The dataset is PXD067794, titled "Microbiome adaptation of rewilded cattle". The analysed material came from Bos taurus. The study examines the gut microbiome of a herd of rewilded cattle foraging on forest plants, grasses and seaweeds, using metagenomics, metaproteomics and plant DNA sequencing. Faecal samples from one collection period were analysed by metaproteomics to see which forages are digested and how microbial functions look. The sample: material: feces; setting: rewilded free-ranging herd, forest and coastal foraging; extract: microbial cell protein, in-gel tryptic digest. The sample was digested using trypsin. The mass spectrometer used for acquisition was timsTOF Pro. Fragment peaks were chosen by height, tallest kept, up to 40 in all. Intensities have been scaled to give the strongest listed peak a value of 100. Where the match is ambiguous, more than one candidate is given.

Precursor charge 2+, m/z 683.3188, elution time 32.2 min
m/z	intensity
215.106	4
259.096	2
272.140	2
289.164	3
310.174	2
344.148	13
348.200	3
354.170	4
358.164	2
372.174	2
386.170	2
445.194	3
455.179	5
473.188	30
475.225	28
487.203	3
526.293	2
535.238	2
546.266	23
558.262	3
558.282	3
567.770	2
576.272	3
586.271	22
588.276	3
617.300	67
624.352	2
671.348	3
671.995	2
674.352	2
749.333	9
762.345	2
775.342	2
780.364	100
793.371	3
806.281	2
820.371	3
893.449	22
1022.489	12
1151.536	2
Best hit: DVQ[Deamidated]ELYAAGENR [99%]
Modified residues: deamidation on Q3; Chemical formula: C57H88N16O23; Monoisotopic mass: 1364.6208 Da; Mass error: +1.6 ppm; Matched intensity: 90%
Explained peaks:
215.106	4	b(2)+
259.096	2	?
272.140	2	y(2)-NH3+
289.164	3	y(2)+
310.174	2	?
344.148	13	b(3)+
348.200	3	?
354.170	4	?
358.164	2	int VQ[Deamidated]E
372.174	2	int Q[Deamidated]EL
386.170	2	?
445.194	3	a(4)+
455.179	5	b(4)-H2O+
473.188	30	b(4)+
475.225	28	y(4)+
487.203	3	?
526.293	2	?
535.238	2	int Q[Deamidated]ELY
546.266	23	y(5)+
558.262	3	?
558.282	3	a(5)+
567.770	2	?
576.272	3	y(10)++
586.271	22	b(5)+
588.276	3	?
617.300	67	y(6)+
624.352	2	?
671.348	3	?
671.995	2	?
674.352	2	?
749.333	9	b(6)+
762.345	2	y(7)-H2O+
775.342	2	?
780.364	100	y(7)+
793.371	3	?
806.281	2	?
820.371	3	b(7)+
893.449	22	y(8)+
1022.489	12	y(9)+
1151.536	2	y(10)+